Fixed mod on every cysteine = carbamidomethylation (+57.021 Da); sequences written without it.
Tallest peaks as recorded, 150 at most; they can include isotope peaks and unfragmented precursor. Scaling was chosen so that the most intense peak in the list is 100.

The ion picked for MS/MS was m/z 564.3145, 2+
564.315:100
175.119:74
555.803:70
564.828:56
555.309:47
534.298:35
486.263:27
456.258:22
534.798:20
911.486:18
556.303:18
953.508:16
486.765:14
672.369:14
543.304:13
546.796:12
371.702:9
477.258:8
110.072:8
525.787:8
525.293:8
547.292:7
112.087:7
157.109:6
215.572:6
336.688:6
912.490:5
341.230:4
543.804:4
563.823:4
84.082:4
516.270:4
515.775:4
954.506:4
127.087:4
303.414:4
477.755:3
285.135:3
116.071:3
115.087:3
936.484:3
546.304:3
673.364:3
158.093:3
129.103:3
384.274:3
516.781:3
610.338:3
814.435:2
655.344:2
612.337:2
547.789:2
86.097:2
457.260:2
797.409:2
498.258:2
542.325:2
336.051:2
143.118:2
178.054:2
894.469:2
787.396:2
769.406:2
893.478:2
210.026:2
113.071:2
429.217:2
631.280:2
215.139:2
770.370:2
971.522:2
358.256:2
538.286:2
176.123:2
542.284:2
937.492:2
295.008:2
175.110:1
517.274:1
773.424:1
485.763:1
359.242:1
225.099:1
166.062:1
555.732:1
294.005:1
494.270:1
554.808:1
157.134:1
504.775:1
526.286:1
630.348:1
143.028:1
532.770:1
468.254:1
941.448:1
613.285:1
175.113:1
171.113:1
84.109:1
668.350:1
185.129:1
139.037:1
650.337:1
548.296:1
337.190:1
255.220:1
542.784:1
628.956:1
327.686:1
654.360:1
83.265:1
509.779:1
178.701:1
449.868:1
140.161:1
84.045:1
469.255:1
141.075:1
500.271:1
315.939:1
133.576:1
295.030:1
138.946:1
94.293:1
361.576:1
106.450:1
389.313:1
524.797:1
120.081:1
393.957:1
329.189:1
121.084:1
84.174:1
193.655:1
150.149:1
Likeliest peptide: LARDHGFRR (fairly high, 95%)
Modifications: none; Calculated monoisotopic mass: 1126.6108 Da; Precursor error: +3.2 ppm; Cleavages seen: 6 of 8; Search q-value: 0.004; Source protein: Glucose-6-phosphate isomerase (NITINOP_0912, A0A0S4KQ44); Location: 184-192; Precursor neutral mass: 1126.614 Da; Order not shown by the fragments: L1-A2, H5-G6
Fragment ions: y1 +R 175.119, y5 672.369, y5^2 336.688, y6 +D 787.396, b2 +LA 185.129, b3 +R 341.230, b4 +D 456.258, b6 +HG 650.337, b7 +F 797.409, b8 +R 953.508, b8^2 477.258, y1-18 157.109, y1-17 158.093, y5-17 655.344, y6-17 770.370, b8-17 936.484, b8-18^2 468.254, a2 157.134, parent-18^2 555.309, parent-17^2 555.803, parent^2 564.315, internal HGFR 498.258, imm L/I 86.097, imm H 110.072, imm R-17 112.087, imm F 120.081, y1 13C 176.123, y5^2 13C 337.190, b4 13C 457.260, parent-17^2 13C 556.303, b8-17 13C 937.492, b8 13C 954.506

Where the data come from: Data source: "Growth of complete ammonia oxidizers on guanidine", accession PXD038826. The material is from Candidatus Nitrospira inopinata. The digestion used trypsin. Mass spectrometer: Q Exactive HF. Fragmentation method: HCD.